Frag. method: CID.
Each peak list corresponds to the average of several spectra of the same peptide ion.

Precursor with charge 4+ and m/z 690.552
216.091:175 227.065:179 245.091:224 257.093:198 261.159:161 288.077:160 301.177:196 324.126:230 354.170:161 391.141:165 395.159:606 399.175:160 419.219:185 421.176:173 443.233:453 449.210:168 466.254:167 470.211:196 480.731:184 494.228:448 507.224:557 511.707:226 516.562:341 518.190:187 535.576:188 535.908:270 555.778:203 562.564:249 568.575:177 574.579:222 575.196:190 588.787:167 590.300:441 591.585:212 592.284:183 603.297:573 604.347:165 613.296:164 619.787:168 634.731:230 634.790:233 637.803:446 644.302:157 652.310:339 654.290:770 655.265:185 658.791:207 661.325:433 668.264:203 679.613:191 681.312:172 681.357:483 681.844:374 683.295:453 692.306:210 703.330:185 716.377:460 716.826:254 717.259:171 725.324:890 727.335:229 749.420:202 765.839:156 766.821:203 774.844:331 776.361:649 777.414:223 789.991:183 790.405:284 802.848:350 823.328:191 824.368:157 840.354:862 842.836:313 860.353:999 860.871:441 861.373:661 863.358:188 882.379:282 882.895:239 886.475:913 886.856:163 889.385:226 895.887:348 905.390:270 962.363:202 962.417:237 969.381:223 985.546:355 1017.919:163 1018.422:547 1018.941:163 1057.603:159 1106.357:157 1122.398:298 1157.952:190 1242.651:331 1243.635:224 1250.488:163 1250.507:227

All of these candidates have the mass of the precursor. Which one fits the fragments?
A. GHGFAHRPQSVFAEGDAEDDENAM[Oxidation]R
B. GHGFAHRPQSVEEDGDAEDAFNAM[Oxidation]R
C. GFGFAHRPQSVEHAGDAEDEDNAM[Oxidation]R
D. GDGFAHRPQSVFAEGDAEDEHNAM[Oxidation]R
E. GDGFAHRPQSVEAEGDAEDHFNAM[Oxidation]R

Option: B; peptide: GHGFAHRPQSVEEDGDAEDAFNAM[Oxidation]R. Count the b and y ions that match: 6 for A, 16 for B, 3 for C, 2 for D and 2 for E.

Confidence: 0.99
Explained peaks: 507.224 [y4+], 654.290 [y5+], 725.324 [y6+], 840.354 [y7+], 969.381 [y8+], 842.836 [y15++], 399.175 [b4+], 470.211 [b5+], 652.310 [b12++], 716.826 [b13++], 516.562 [b14+++], 802.848 [b15++], 535.576 [b15+++], 860.353 [b16++], 895.887 [b17++], 1017.919 [b19++], 443.233 [y4-CH4SO+], 590.300 [y5-CH4SO+], 661.325 [y6-CH4SO+], 776.361 [y7-CH4SO+], 823.328 [y7-NH3+], 905.390 [y8-CH4SO+], 511.707 [y9-H2O++], 655.265 [y12-H2O++], 765.839 [b14-NH3++], 886.856 [b17-H2O++], 288.077 [int(DGD)], 535.908 [b15+++ 13C]